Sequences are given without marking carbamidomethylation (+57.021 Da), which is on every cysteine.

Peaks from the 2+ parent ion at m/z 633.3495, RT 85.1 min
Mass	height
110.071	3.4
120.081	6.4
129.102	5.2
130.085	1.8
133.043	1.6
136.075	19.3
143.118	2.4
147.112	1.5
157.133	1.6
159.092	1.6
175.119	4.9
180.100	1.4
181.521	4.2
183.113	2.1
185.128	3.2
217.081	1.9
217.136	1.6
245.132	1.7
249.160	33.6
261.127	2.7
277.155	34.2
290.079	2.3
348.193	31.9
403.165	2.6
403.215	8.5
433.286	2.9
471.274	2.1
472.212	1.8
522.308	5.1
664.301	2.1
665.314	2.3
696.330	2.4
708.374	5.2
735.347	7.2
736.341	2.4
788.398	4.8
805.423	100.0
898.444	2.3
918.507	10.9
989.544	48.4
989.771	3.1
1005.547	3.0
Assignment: YIALPGESIFR [very strong]
Mods: none; Formula: C60H92N14O16; Theoretical neutral mass: 1264.6816 Da; Error: +2.3 ppm; Matched intensity: 83%; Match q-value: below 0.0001; Organism: Toxoplasma gondii; Observed mass: 1264.684 Da; Residues whose order the peaks leave open: Y1-I2, G6-E7, S8-F10
Peaks accounted for:
120.081	imm. F
136.075	imm. Y
157.133	internal IA-28
175.119	y1
185.128	internal IA
217.081	internal ES
249.160	a2
277.155	b2
348.193	b3
403.215	y7(2+)
522.308	y4
708.374	y6
788.398	y7-17
805.423	y7
918.507	y8
989.544	y9

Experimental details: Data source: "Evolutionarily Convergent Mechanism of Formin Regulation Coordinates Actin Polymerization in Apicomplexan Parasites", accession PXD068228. The sample was sourced from Toxoplasma gondii ME49. Sample conditions: strain: ME49; extract: in-gel tryptic digest. For digestion, trypsin was used. Mass spectrometer used: Orbitrap Eclipse.